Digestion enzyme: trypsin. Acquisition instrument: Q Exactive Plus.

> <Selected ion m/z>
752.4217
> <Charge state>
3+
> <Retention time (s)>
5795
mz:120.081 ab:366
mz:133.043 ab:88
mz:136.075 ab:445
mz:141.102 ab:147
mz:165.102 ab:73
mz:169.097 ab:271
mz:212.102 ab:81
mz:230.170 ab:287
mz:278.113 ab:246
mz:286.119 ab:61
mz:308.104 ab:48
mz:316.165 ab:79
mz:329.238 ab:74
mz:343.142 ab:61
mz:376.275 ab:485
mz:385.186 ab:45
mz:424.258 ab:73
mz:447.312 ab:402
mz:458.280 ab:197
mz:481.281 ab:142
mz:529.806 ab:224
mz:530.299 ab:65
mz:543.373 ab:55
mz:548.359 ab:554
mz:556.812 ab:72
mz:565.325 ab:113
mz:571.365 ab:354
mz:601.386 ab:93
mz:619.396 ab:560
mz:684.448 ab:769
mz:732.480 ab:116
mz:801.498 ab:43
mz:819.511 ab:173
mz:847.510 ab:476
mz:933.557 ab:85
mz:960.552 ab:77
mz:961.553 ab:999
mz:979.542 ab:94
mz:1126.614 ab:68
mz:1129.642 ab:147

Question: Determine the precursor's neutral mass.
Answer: 2254.243 Da, found by subtracting 1.00728 from the m/z and multiplying the difference by 3.

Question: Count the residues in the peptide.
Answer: Peptide length = 16 residues.

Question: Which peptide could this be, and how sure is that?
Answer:
  [TMT6plex]-VELLYNPAFC[Carbamidomethyl]SLATAK[TMT6plex] 0.99

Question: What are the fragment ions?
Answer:
120.081: immonium F
133.043: immonium C(cam)
136.075: immonium Y
141.102: int(PA-28)
169.097: int(PA)
212.102: int(NP)
230.170: whole tag
278.113: int(YN)
308.104: int(FC[Carbamidomethyl])
316.165: int(PAF)
329.238: b1
376.275: y1
447.312: y2
458.280: b2
543.373: a3
548.359: y3
571.365: b3
601.386: y4-18
619.396: y4
684.448: b4
732.480: y5
801.498: y6-18
819.511: y6
847.510: b5
933.557: a6
961.553: b6
979.542: y7
1126.614: y8
1129.642: b8

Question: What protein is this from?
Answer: Complement C3 (C3, Q2UVX4), residues 863 to 878.

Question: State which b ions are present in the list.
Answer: b1, b2, b3, b4, b5, b6 and b8.

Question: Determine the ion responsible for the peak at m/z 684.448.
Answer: That peak, m/z 684.448, is b4: the first 4 residues (VELL), charge 1+.